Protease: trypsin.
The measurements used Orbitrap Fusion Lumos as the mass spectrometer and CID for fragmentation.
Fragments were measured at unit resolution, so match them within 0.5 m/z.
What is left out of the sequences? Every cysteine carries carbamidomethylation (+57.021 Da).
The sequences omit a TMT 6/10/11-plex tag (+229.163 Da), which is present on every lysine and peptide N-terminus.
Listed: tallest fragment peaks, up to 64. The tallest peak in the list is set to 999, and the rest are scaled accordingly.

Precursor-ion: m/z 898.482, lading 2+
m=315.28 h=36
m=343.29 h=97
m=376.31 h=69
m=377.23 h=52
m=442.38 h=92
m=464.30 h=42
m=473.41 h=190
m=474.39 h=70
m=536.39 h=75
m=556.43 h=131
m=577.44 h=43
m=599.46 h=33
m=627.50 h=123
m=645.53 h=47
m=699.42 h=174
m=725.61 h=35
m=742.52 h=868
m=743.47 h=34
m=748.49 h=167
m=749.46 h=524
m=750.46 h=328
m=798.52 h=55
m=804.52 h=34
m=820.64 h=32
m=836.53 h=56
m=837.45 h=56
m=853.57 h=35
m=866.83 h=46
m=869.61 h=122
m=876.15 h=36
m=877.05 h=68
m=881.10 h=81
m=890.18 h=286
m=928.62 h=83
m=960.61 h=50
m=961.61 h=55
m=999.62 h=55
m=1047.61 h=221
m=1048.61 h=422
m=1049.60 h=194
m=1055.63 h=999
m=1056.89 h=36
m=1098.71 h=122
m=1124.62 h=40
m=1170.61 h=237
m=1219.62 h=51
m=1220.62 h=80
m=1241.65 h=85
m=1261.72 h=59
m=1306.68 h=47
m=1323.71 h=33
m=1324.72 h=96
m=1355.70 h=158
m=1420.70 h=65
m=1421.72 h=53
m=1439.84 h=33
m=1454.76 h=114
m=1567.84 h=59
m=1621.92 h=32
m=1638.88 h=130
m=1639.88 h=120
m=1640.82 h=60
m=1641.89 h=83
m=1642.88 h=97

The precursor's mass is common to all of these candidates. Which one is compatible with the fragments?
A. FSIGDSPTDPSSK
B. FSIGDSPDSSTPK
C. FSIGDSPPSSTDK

B, namely FSIGDSPDSSTPK.

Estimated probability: 99%
Ions assigned: 376.31 is y1 | 464.30 is b2 | 473.41 is y2 | 474.39 is y2 13C | 556.43 is y3-H2O | 577.44 is b3 | 748.49 is y5 | 749.46 is b5 | 750.46 is b5 13C | 836.53 is b6 | 960.61 is y7 | 1047.61 is y8 | 1048.61 is b8 | 1049.60 is b8 13C | 1219.62 is y10 | 1306.68 is b11-NH3 | 1323.71 is b11 | 1420.70 is b12 | 1421.72 is b12 13C